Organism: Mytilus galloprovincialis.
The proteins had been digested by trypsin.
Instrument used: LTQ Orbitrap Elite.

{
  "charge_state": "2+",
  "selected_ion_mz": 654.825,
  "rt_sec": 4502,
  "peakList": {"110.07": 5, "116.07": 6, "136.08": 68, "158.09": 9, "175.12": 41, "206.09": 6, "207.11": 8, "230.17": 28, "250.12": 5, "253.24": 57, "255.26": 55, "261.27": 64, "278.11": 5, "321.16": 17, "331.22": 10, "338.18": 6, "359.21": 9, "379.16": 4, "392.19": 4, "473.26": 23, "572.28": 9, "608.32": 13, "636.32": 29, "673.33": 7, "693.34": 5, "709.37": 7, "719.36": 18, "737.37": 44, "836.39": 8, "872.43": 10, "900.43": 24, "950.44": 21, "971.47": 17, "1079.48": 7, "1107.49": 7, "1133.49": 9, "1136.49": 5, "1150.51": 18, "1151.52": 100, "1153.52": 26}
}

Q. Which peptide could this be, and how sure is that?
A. [TMT6plex]-ENYTYAYR
Posterior probability: 99%

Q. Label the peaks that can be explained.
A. immonium Y at 136.08 | b4 at 737.37 | y1 at 175.12 | b3 at 636.32 | tag ion at 230.17 | b5 at 900.43 | b2 at 473.26 | y7 at 950.44 | b4-H2O at 719.36 | b6 at 971.47 | y2-NH3 at 321.16 | a3 at 608.32 | a5 at 872.43 | a1 at 331.22 | y1-NH3 at 158.09 | y4 at 572.28 | b1 at 359.21 | y6 at 836.39 | y5 at 673.33 | a4 at 709.37 | y2 at 338.18 | int. NY-CO at 250.12 | int. NY at 278.11 | int. NYT at 379.16 | y3-NH3 at 392.19

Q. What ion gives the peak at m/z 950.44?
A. The peak at m/z 950.44 is assigned to y7, which represents the last 7 residues (NYTYAYR), charge 1+.

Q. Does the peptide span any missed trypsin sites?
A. It has none.

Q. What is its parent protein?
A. Dyp-type peroxidase C-terminal domain-containing protein (MGAL_10B038734, A0A8B6GYJ9), residues 156 to 163.